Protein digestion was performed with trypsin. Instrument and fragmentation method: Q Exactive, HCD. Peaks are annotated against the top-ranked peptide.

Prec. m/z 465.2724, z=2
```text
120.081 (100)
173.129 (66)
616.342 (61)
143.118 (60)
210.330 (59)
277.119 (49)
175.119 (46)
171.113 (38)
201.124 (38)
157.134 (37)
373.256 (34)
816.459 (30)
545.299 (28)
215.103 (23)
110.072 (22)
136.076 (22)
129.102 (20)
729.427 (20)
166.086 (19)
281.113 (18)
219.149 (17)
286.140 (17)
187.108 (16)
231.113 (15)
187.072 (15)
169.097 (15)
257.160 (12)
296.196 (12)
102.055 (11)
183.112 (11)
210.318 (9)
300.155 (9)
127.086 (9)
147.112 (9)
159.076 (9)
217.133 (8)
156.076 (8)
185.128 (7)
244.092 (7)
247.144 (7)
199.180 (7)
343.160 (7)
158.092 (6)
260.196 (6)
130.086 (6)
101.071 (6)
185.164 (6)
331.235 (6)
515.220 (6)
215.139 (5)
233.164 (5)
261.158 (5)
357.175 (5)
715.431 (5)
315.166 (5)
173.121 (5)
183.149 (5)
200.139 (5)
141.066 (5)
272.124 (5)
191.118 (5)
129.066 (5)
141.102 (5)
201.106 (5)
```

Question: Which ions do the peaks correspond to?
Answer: 173.129 is a2, 616.342 is y6, 175.119 is y1, 201.124 is b2, 373.256 is y3, 816.459 is y8, 545.299 is y5, 729.427 is y7, 257.160 is y2-NH3, 296.196 is b3-H2O, 183.112 is b2-H2O, 244.092 is AGD internal, 343.160 is AGDV internal, 158.092 is y1-NH3, 357.175 is IAGD internal, 272.124 is GDV internal

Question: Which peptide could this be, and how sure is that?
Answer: ISIAGDVVR
How sure: 99%

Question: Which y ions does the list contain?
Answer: y1, y3, y5, y6, y7 and y8.

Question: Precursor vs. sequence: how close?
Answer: Computed m/z 465.2744, giving -4.2 ppm error.

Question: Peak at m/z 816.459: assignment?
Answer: m/z 816.459, ion y8, the last 8 residues (SIAGDVVR), charge 1+.